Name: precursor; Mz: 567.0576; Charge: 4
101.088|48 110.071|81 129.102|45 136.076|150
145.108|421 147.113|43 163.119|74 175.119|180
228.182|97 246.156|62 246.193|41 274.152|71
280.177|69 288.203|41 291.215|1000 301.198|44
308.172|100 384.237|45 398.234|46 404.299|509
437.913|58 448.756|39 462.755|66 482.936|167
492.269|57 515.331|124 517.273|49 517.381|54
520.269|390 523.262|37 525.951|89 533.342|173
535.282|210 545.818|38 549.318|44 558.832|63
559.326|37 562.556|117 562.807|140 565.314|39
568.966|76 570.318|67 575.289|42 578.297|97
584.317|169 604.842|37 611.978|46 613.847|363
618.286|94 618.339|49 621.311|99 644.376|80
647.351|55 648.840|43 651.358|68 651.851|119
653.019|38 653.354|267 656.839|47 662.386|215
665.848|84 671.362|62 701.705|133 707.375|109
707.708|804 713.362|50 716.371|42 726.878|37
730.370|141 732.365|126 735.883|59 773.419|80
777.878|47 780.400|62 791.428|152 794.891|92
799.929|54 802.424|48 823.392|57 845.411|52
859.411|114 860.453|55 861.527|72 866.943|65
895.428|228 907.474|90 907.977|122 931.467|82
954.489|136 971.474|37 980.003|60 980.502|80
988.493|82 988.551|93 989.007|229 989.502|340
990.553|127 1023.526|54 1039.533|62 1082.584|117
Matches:
  [iTRAQ4plex]-YSQK[iTRAQ4plex]EDK[iTRAQ4plex]YEEEIK[iTRAQ4plex], near certain
Modified residues: an iTRAQ 4-plex tag on the N-terminus, an iTRAQ 4-plex tag on K4, an iTRAQ 4-plex tag on K7 and an iTRAQ 4-plex tag on K13; Molecular formula: C90[13C]12H161N21[15N]4O32; Calculated monoisotopic mass: 2264.2023 Da; Precursor mass error: -0.5 ppm; Order not fixed by the main ion series: S2-Q3
What each peak is: [(136.076, "immonium Y"), (145.108, "whole tag"), (280.177, "a1+"), (291.215, "y1+"), (308.172, "b1+"), (398.234, "b4++"), (404.299, "y2+"), (437.913, "b7+++"), (462.755, "b5++"), (492.269, "b8+++"), (515.331, "y3-H2O+"), (517.273, "internal-K[iTRAQ4plex]ED"), (520.269, "b6++"), (523.262, "b3+"), (533.342, "y3+"), (535.282, "b9+++"), (562.556, "p-H2O++++"), (562.807, "p-NH3++++"), (565.314, "internal-K[iTRAQ4plex]YE"), (578.297, "b10+++"), (604.842, "y7-H2O++"), (613.847, "y7++"), (621.311, "b11+++"), (644.376, "y4-H2O+"), (653.354, "y12+++"), (662.386, "y4+"), (671.362, "y8++"), (726.878, "y9-H2O++"), (735.883, "y9++"), (773.419, "y5-H2O+"), (791.428, "y5+"), (802.424, "b9++"), (866.943, "b10++"), (907.474, "b5-NH3+"), (931.467, "b11++"), (954.489, "y6+"), (1039.533, "b6+")]

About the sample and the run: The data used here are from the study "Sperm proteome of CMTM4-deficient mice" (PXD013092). The sample was prepared from Mus musculus. Sample conditions: material: sperm; itraq mix: Cmtm4 knockout and wild type. The proteins underwent trypsin digestion. Measured on Q Exactive.